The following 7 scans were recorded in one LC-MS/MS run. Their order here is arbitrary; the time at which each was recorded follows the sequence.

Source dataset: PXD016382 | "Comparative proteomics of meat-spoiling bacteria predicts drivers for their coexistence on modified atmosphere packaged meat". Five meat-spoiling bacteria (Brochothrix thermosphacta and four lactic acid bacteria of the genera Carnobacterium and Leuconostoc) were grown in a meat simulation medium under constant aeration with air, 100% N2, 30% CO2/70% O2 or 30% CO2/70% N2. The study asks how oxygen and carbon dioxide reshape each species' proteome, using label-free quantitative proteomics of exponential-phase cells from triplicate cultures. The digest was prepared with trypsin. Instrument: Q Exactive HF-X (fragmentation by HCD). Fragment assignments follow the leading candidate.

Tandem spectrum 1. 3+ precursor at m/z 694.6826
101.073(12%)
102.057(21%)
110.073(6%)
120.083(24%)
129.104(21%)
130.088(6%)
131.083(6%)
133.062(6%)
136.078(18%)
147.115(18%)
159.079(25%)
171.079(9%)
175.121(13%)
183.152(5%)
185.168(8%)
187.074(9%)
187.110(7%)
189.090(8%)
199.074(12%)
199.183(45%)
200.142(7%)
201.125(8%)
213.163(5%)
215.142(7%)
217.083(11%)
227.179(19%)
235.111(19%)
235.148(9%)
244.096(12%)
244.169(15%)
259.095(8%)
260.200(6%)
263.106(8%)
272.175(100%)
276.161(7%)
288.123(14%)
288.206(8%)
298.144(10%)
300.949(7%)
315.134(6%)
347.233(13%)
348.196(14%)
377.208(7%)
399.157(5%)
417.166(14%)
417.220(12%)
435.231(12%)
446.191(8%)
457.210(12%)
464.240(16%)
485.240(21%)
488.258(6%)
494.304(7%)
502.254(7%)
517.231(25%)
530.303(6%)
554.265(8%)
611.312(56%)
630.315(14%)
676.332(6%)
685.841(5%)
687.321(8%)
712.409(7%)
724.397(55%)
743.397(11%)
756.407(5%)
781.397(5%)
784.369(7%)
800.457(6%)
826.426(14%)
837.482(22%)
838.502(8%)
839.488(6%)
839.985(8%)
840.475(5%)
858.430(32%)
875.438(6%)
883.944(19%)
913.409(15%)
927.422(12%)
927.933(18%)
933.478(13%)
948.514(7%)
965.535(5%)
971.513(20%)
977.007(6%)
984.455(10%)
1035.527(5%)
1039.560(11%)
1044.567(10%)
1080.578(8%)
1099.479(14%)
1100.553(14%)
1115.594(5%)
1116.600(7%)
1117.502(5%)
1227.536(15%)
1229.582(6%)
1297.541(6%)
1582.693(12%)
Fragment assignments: 147.115 [y1], 276.161 [y2], 377.208 [y3], 464.240 [y4], 611.312 [y5], 724.397 [y6], 837.482 [y7], 965.535 [y8], 1080.578 [y9], 826.426 [y14++], 883.944 [y15++], 933.478 [y16++], 217.083 [b2], 129.104 [y1-H2O], 130.088 [y1-NH3], 948.514 [y8-NH3], 199.074 [b2-H2O], 298.144 [b3-H2O], 784.369 [b7-H2O], 913.409 [b8-H2O], 457.210 [b8-H2O++], 984.455 [b9-H2O], 1099.479 [b10-H2O], 1227.536 [b11-H2O], 102.057 [a1], 189.090 [a2], 315.134 [internal NEA], 348.196 [internal IFS], 101.073 [Q immonium], 120.083 [F immonium]
Suggested sequence: ESVDTRNEADQLIFSTEK
Confidence in the match: 99%
Also possible: none close
Elution time: 46.4 minutes

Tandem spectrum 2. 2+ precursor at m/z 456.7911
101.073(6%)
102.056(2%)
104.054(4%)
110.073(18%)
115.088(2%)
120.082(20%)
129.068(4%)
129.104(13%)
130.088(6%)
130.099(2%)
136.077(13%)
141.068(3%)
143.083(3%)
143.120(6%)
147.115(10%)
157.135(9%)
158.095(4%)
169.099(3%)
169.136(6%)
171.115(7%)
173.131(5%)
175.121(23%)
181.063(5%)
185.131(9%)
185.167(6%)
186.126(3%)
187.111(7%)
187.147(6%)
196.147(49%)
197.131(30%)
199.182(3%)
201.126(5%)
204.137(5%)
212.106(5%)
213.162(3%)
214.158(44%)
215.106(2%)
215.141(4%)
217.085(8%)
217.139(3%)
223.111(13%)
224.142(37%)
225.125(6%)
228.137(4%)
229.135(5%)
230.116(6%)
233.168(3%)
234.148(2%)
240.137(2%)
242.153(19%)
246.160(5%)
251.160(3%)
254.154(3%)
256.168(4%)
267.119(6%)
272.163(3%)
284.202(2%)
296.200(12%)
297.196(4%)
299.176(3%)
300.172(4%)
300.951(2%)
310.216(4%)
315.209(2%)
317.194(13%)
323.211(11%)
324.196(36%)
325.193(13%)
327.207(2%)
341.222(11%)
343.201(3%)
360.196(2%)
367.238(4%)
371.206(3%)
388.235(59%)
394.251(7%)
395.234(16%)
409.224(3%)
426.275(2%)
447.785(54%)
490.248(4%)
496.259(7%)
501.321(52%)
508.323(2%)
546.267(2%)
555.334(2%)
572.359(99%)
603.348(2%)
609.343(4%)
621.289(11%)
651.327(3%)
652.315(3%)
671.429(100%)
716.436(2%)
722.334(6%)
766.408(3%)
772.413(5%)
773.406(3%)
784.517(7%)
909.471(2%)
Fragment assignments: 175.121 [y1], 246.160 [y2], 317.194 [y3], 388.235 [y4], 501.321 [y5], 572.359 [y6], 671.429 [y7], 784.517 [y8], 242.153 [b2], 341.222 [b3], 158.095 [y1-NH3], 229.135 [y2-NH3], 300.172 [y3-NH3], 371.206 [y4-NH3], 555.334 [y6-NH3], 224.142 [b2-H2O], 225.125 [b2-NH3], 323.211 [b3-H2O], 324.196 [b3-NH3], 394.251 [b4-H2O], 395.234 [b4-NH3], 508.323 [b5-NH3], 101.073 [a1], 214.158 [a2], 447.785 [p-H2O++], 115.088 [internal AA-CO], 143.083 [internal AA], 143.120 [internal VA-CO], 157.135 [internal AL-CO], 171.115 [internal VA], 185.131 [internal AL], 185.167 [internal LV-CO], 213.162 [internal LV], 256.168 [internal ALA], 284.202 [internal LVA], 327.207 [internal ALAA]
Suggested sequence: QLVALAAAR
Confidence in the match: 99%
Also possible: none close
Elution time: 41.4 minutes

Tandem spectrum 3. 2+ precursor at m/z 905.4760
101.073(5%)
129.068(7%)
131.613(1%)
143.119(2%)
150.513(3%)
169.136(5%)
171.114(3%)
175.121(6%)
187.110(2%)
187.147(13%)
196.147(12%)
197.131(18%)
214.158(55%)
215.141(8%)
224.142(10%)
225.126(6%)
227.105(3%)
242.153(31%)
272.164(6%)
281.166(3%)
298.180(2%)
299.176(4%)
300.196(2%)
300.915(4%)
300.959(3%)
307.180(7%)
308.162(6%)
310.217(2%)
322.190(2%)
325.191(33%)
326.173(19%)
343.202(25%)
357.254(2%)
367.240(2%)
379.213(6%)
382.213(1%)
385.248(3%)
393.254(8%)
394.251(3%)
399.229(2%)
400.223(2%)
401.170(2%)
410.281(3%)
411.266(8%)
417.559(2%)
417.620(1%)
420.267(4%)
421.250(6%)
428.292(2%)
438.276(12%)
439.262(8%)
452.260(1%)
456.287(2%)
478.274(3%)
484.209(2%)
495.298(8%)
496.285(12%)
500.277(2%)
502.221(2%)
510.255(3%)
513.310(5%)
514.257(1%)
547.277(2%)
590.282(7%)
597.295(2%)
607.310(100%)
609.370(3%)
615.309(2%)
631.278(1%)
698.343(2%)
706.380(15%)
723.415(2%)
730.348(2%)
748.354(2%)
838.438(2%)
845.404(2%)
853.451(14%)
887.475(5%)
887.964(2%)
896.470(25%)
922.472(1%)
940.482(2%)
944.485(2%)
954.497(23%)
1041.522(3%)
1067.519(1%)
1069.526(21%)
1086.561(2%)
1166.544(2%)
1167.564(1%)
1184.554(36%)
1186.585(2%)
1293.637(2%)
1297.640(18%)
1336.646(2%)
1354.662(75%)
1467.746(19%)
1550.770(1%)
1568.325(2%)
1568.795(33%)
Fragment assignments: 175.121 [y1], 322.190 [y2], 379.213 [y3], 510.255 [y4], 607.310 [y5], 706.380 [y6], 853.451 [y7], 954.497 [y8], 1069.526 [y9], 1184.554 [y10], 1297.640 [y11], 1354.662 [y12], 1467.746 [y13], 1568.795 [y14], 242.153 [b2], 343.202 [b3], 456.287 [b4], 513.310 [b5], 590.282 [y5-NH3], 1166.544 [y10-H2O], 1336.646 [y12-H2O], 224.142 [b2-H2O], 225.126 [b2-NH3], 325.191 [b3-H2O], 326.173 [b3-NH3], 438.276 [b4-H2O], 439.262 [b4-NH3], 495.298 [b5-H2O], 496.285 [b5-NH3], 609.370 [b6-NH3], 723.415 [b7-H2O], 838.438 [b8-H2O], 940.482 [b9-NH3], 1086.561 [b10-H2O], 101.073 [a1], 214.158 [a2], 428.292 [a4], 896.470 [p-H2O++], 143.119 [internal IG-CO], 169.136 [internal VP-CO], 171.114 [internal IG], 187.147 [internal IT-CO], 197.131 [internal VP], 215.141 [internal IT], 272.164 [internal TIG], 385.248 [internal ITIG], 399.229 [internal IGLD], 401.170 [internal GLDD]
Suggested sequence: QITIGLDDTFVPMGFR
Confidence in the match: 99%
Also possible: none close
Elution time: 62.1 minutes

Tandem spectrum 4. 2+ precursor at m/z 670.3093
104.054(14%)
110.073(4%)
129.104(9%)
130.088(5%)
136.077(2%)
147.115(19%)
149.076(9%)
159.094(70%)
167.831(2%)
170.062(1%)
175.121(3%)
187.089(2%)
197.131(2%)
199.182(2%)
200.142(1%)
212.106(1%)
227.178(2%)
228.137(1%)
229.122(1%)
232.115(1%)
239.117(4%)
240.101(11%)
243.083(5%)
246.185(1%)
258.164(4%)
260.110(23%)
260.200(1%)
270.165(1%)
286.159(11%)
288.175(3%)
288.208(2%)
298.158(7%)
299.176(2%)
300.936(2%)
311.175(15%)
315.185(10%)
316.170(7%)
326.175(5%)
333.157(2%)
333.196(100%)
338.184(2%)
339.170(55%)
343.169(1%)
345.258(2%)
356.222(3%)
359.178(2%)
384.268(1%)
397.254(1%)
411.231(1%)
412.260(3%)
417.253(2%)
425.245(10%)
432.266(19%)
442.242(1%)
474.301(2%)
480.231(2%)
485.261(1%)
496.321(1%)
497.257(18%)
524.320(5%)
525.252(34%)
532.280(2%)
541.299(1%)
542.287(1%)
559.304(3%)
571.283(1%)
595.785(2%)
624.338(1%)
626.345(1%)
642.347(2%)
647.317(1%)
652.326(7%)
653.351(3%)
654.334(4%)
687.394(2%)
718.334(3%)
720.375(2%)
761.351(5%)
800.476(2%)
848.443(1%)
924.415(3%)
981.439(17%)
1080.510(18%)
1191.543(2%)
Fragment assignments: 175.121 [y1], 288.208 [y2], 417.253 [y3], 532.280 [y4], 761.351 [y6], 924.415 [y7], 981.439 [y8], 1080.510 [y9], 260.110 [b2], 359.178 [b3], 1191.543 [y10-NH3], 595.785 [y10-H2O++], 243.083 [b2-NH3], 232.115 [a2], 104.054 [M immonium], 136.077 [Y immonium]
Suggested sequence: MQVGYNDDEIR
Confidence in the match: 99%
Also possible: none close
Elution time: 38.5 minutes

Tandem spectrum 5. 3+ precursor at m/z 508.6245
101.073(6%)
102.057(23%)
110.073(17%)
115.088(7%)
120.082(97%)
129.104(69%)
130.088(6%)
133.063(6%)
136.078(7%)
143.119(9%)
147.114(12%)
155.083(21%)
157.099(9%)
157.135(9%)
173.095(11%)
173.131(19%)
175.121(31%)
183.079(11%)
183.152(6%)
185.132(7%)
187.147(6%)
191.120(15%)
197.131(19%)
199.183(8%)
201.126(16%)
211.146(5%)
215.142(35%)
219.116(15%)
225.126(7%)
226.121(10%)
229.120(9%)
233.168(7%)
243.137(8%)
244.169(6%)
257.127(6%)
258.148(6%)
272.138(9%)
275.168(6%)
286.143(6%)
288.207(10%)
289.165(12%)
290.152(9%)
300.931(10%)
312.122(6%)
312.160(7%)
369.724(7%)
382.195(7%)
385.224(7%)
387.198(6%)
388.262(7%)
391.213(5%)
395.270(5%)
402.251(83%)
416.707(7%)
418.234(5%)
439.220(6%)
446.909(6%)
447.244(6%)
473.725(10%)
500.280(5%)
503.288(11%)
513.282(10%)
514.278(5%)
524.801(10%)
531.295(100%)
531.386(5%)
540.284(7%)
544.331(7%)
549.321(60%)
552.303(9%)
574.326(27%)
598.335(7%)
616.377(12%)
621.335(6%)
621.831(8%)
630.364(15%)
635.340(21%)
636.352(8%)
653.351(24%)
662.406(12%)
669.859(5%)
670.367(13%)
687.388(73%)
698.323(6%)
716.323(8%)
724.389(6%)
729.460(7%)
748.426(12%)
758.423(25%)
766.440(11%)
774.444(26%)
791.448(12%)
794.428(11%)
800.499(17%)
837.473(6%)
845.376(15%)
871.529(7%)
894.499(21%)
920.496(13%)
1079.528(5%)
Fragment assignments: 175.121 [y1], 289.165 [y2], 402.251 [y3], 531.295 [y4], 630.364 [y5], 687.388 [y6], 758.423 [y7], 382.195 [b3], 439.220 [b4], 552.303 [b5], 653.351 [b6], 766.440 [b7], 837.473 [b8], 894.499 [b9], 272.138 [y2-NH3], 385.224 [y3-NH3], 513.282 [y4-H2O], 670.367 [y6-NH3], 635.340 [b6-H2O], 748.426 [b7-H2O], 286.143 [internal GVE], 102.057 [E immonium], 110.073 [H immonium]
Suggested sequence: LMHGLTLAGVELNR
Confidence in the match: 99%
Also possible: none close
Elution time: 52.0 minutes

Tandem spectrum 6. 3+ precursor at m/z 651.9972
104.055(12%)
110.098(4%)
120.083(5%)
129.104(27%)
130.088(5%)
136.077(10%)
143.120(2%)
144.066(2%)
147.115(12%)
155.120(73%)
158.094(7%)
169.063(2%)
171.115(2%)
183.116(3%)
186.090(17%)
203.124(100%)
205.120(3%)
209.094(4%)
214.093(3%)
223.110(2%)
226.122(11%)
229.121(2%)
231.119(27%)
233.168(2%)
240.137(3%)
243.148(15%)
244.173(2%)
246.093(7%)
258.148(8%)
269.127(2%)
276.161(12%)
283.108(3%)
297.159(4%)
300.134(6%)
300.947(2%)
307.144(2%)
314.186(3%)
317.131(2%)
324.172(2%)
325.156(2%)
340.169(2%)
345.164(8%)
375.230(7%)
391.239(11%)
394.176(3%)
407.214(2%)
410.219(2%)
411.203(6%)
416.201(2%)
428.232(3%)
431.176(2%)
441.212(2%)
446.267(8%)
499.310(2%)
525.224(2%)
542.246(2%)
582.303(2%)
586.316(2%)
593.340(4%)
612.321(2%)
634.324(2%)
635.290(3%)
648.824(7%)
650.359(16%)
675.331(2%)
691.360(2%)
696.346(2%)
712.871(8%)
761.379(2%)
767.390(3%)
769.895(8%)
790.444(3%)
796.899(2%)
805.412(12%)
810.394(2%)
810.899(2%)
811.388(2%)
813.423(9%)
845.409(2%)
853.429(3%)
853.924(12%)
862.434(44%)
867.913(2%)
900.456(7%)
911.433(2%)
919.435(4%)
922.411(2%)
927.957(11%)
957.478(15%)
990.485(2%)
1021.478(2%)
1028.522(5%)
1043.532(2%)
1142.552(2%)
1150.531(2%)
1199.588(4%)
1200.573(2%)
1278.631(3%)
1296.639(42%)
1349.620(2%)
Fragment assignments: 147.115 [y1], 276.161 [y2], 375.230 [y3], 446.267 [y4], 593.340 [y5], 650.359 [y6], 813.423 [y7], 407.214 [y7++], 900.456 [y8], 957.478 [y9], 1028.522 [y10], 1142.552 [y11], 1199.588 [y12], 1296.639 [y13], 648.824 [y13++], 712.871 [y14++], 769.895 [y15++], 805.412 [y16++], 862.434 [y17++], 927.957 [y18++], 231.119 [b2], 345.164 [b3], 416.201 [b4], 129.104 [y1-H2O], 130.088 [y1-NH3], 258.148 [y2-H2O], 1278.631 [y13-H2O], 761.379 [y15-NH3++], 796.899 [y16-NH3++], 853.429 [y17-H2O++], 853.924 [y17-NH3++], 919.435 [y18-NH3++], 203.124 [a2], 143.120 [internal AV-CO], 158.094 [internal NA-CO], 171.115 [internal AV], 186.090 [internal NA], 229.121 [internal VE], 243.148 [internal NK], 246.093 [internal MN], 269.127 [internal PGN], 300.134 [internal NAN], 314.186 [internal ANK], 317.131 [internal MNA], 428.232 [internal NANK], 431.176 [internal MNAN], 104.055 [M immonium], 120.083 [F immonium], 136.077 [Y immonium]
Suggested sequence: VMNANKPGNAGSYGFAVEK
Confidence in the match: 99%
Also possible: none close
Elution time: 37.7 minutes

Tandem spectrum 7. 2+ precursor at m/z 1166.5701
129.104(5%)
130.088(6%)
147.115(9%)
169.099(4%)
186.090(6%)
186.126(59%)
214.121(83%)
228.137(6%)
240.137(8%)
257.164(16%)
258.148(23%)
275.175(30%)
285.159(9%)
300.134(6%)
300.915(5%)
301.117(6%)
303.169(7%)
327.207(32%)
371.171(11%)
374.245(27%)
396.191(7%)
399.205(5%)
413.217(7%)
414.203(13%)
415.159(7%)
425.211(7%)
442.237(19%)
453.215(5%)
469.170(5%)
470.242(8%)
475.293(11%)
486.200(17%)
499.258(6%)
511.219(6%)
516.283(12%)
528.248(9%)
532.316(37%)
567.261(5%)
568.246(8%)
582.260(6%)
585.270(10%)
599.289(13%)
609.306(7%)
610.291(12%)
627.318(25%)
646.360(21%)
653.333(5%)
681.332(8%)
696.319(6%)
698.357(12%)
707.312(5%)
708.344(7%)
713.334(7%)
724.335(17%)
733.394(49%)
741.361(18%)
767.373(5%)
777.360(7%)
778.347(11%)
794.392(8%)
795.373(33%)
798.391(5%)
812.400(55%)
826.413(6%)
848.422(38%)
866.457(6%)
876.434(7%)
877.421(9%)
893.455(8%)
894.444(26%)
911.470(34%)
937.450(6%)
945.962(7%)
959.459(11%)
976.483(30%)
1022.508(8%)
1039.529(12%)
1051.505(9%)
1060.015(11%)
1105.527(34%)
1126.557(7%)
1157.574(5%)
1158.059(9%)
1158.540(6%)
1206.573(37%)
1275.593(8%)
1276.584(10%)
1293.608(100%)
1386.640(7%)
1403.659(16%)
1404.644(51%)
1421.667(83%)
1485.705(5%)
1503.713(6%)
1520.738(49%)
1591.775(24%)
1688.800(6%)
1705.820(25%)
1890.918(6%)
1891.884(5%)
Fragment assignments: 147.115 [y1], 275.175 [y2], 374.245 [y3], 475.293 [y4], 532.316 [y5], 646.360 [y6], 733.394 [y7], 848.422 [y8], 976.483 [y9], 1105.527 [y10], 1206.573 [y11], 1293.608 [y12], 1421.667 [y13], 1520.738 [y14], 1591.775 [y15], 1705.820 [y16], 1890.918 [y18], 945.962 [y18++], 1060.015 [y20++], 214.121 [b2], 327.207 [b3], 442.237 [b4], 499.258 [b5], 627.318 [b6], 741.361 [b7], 812.400 [b8], 911.470 [b9], 1039.529 [b10], 1126.557 [b11], 129.104 [y1-H2O], 130.088 [y1-NH3], 257.164 [y2-H2O], 258.148 [y2-NH3], 959.459 [y9-NH3], 1275.593 [y12-H2O], 1276.584 [y12-NH3], 1403.659 [y13-H2O], 1404.644 [y13-NH3], 1503.713 [y14-NH3], 1688.800 [y16-NH3], 937.450 [y18-NH3++], 1051.505 [y20-NH3++], 425.211 [b4-NH3], 609.306 [b6-H2O], 610.291 [b6-NH3], 724.335 [b7-NH3], 794.392 [b8-H2O], 795.373 [b8-NH3], 893.455 [b9-H2O], 894.444 [b9-NH3], 1022.508 [b10-NH3], 186.126 [a2], 1157.574 [p-H2O++], 1158.059 [p-NH3++], 186.090 [internal GQ], 228.137 [internal VQ], 285.159 [internal NAV], 300.134 [internal GQN], 301.117 [internal DGQ], 371.171 [internal GQNA], 413.217 [internal QNAV], 414.203 [internal LDGQ], 415.159 [internal DGQN]
Suggested sequence: NVLDGQNAVQSTEQDSNGTVQK
Confidence in the match: 99%
Also possible: none close
Elution time: 37.6 minutes